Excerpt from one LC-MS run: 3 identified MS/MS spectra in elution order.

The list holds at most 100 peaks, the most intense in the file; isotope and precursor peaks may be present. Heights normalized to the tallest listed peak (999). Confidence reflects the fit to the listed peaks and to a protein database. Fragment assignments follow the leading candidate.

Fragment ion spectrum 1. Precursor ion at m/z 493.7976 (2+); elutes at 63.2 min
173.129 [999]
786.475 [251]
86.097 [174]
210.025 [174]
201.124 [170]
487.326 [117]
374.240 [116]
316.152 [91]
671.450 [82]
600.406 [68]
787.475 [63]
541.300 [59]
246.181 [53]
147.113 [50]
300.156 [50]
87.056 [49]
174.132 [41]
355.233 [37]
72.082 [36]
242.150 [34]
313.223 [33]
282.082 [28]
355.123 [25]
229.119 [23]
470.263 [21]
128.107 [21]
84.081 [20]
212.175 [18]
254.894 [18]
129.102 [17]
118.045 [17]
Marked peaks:
147.113	y1 +K
246.181	y2 +V
374.240	y4 +GA
487.326	y5 +I
600.406	y6 +L
671.450	y7 +A
786.475	y8 +D
201.124	b2 +SL
316.152	b3 +D
129.102	y1-H2O
173.129	a2
229.119	int. LD
242.150	int. IGA
300.156	int. LDA
355.233	int. ALIG
72.082	immonium V
84.081	immonium K-NH3
86.097	immonium L/I
174.132	a2 13C
787.475	y8 13C
Assignment: SLDALIGAVK (almost certain)
Formula: C44H79N11O14; Matched intensity: 84%; Taxon: Alcaligenes xylosoxydans

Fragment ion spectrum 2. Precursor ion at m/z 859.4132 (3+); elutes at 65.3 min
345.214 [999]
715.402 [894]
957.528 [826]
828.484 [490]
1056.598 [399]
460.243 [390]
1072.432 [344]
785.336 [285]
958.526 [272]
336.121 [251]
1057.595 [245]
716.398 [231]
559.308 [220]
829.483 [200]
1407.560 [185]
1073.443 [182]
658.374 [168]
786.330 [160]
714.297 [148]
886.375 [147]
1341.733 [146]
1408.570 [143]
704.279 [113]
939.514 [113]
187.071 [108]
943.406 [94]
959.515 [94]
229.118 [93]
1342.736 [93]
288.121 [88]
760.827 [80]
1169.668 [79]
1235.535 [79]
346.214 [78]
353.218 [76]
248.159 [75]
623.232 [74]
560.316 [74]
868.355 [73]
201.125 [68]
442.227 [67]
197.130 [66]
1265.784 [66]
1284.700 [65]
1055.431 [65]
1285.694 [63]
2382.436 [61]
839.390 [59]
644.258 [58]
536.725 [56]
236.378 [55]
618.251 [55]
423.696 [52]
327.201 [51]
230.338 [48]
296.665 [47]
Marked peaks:
248.159	y2 +TK
345.214	y3 +P
460.243	y4 +D
559.308	y5 +V
658.374	y6 +V
715.402	y7 +G
828.484	y8 +I
957.528	y9 +E
1056.598	y10 +V
1169.668	y11 +L
1284.700	y12 +D
1341.733	y13 +G
714.297	b7
785.336	b8 +A
886.375	b9 +T
943.406	b10 +G
1072.432	b11 +E
536.725	b11++
618.251	b12++ +Y
1407.560	b14 +GD
704.279	b14++
760.827	b15++ +L
327.201	y3-H2O
442.227	y4-H2O
939.514	y9-H2O
868.355	b9-H2O
1055.431	b11-NH3
187.071	int. GE
201.125	int. DL-CO
229.118	int. DL
288.121	int. TGE
336.121	int. YGD
346.214	y3 13C
560.316	y5 13C
829.483	y8 13C
958.526	y9 13C
1057.595	y10 13C
1073.443	b11 13C
1285.694	y12 13C
1342.736	y13 13C
1408.570	b14 13C
Assignment: GNHGYNAATGEYGDLVEIGVVDPTK (almost certain)
Formula: C112H170N30O40; Matched intensity: 88%; Taxon: Alcaligenes xylosoxydans

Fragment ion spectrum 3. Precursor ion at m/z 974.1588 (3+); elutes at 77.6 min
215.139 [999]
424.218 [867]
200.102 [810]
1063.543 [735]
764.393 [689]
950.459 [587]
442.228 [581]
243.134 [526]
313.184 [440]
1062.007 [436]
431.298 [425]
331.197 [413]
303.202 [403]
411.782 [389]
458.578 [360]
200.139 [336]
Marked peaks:
303.202	y3 +VGK
431.298	y4 +K
764.393	y7 +AM[Oxidation]D
950.459	y9 +AD
1063.543	y10 +I
1062.007	y21++
243.134	b2 +EI
442.228	b4 +AQ
424.218	b4-H2O
215.139	a2
200.102	int. AQ
313.184	int. IAQ
Assignment: EIAQVGSISANSDSSIGQIIADAM[Oxidation]DKVGK (highly likely)
Formula: C121H206N34O47S; Matched intensity: 83%; Taxon: Alcaligenes xylosoxydans

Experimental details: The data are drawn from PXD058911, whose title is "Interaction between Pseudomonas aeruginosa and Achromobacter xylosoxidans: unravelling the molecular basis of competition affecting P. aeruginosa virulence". The study covers Pseudomonas aeruginosa and Achromobacter xylosoxidans. The study examines how interaction with Achromobacter xylosoxidans reduces the virulence of Pseudomonas aeruginosa, using label-free proteomics. Enzyme: trypsin. MS/MS acquired on Q Exactive HF.